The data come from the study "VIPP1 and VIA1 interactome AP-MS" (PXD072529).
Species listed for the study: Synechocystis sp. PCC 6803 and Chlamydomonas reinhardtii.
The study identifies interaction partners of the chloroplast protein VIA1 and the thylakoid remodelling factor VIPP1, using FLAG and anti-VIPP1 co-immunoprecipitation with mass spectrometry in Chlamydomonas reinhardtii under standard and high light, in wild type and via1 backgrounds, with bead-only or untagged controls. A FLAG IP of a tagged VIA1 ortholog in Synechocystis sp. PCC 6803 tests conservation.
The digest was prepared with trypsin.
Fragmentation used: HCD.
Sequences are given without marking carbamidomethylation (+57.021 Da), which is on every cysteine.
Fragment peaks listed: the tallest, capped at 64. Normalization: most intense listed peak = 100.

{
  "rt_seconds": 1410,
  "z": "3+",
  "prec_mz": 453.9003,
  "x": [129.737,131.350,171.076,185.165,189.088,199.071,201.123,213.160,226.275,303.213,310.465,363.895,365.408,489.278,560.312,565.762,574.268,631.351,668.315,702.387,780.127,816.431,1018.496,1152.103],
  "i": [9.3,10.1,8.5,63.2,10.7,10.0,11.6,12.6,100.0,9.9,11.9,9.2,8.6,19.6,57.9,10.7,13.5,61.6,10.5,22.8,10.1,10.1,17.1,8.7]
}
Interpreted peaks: 303.213 y(2) +RK; 489.278 y(4) +AD; 560.312 y(5) +A; 631.351 y(6) +A; 702.387 y(7) +A; 816.431 y(8) +N; 1018.496 y(10) +SD; 574.268 y(11)^2 +E; 213.160 b(2) +LV; 565.762 y(11)-NH3^2; 185.165 a(2)
Possible peptides: {"LVESDNAAAADRK": "99%"}
Calculated mass: 1358.6790 Da
Error: +0.0 ppm
Share of listed intensity explained: 58%
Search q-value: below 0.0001
Source protein: Uncharacterized protein (CHLRE_18g749797v5, A0A2K3CNK3)
Order not shown by the fragments: L1-V2, S4-D5, A10-D11, R12-K13